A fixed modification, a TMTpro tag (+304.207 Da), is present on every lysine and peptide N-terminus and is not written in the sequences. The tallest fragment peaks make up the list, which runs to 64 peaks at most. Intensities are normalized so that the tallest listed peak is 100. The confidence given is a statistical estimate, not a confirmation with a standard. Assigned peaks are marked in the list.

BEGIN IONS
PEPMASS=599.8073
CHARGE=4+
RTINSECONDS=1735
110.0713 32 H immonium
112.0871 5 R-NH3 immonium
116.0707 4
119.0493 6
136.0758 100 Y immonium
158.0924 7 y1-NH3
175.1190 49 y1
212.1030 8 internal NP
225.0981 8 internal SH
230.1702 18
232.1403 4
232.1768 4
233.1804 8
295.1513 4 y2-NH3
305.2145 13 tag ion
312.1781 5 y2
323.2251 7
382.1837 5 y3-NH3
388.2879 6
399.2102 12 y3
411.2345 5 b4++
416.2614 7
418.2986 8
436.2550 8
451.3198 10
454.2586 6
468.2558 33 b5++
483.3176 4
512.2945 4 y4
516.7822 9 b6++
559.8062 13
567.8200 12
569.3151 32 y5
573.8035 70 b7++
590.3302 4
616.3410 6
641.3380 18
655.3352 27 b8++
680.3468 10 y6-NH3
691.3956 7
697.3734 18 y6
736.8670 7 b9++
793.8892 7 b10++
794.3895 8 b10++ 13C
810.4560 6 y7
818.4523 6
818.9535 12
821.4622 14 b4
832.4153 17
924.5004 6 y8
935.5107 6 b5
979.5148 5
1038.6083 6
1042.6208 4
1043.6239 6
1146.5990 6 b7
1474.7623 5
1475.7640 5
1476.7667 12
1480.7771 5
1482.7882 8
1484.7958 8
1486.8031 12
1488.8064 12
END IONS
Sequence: RMTQNPNYYNLQGISHR [0.99]
Molecular formula: C97[13C]7H163N31[15N]2O30S; Calculated mass: 2395.2140 Da; Error: -5.8 ppm; Bond coverage: 13 of 16; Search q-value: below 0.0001; Species: Homo sapiens; Neutral mass: 2395.200 Da; Order not fixed by the main ion series: R1-Q4

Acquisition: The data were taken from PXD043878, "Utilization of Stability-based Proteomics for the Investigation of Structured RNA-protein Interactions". This sample is of Homo sapiens origin. Experimental condition: strain: LNCaP; material: nuclear lysate. Proteolysis was carried out with trypsin. Fragmentation: HCD; instrument: Orbitrap Exploris 480.